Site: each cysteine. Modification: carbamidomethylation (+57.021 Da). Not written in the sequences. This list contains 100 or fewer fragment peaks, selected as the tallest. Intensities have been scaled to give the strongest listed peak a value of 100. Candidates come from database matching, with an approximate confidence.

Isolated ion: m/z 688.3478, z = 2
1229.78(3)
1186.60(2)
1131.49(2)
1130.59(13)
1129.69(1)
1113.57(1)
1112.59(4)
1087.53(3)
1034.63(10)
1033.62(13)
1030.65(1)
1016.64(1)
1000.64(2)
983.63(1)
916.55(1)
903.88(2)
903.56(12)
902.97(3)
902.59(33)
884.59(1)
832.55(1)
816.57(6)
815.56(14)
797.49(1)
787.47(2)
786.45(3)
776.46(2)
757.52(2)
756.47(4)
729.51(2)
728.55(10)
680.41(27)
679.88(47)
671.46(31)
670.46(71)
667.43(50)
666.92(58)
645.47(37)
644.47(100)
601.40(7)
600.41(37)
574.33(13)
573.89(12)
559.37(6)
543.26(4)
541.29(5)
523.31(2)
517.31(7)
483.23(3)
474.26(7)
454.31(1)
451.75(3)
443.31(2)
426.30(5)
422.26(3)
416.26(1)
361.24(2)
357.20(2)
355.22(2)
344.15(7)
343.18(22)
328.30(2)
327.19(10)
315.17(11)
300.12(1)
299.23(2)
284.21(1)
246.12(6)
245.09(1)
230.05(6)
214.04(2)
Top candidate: (carb)-GELMSSKPQEVK, strong
Modified residues: carbamylation on the N-terminus
Chemical formula: C57H98N16O21S
Intensity explained: 30%
Backbone bonds with an ion: 8 of 11
Precursor neutral mass: 1374.681 Da
Labelled peaks:
ion	m/z
b2	230.05
y2	246.12
a3	315.17
b3	343.18
y3-H2O	357.20
y8²⁺	451.75
b4	474.26
y9²⁺	517.31
b5-H2O	543.26
y10²⁺	573.89
y5	600.41
y5 iso1	601.40
y6	728.55
y6 iso1	729.51
b7	776.46
y7	815.56
y7 iso1	816.57
y8	902.59
y9	1033.62
y9 iso1	1034.63
b10-H2O	1112.59
b10	1130.59
b10 iso1	1131.49
b11	1229.78

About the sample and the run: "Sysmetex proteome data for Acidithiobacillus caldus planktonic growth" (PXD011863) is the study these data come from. Organism: Acidithiobacillus caldus. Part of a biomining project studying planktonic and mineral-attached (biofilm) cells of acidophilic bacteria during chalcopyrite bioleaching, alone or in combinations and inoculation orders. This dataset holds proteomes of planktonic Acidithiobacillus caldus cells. Experimental condition: material: planktonic cells. The digest was prepared with trypsin. Spectra from LTQ Orbitrap Elite. Fragment tolerance: 0.5 m/z.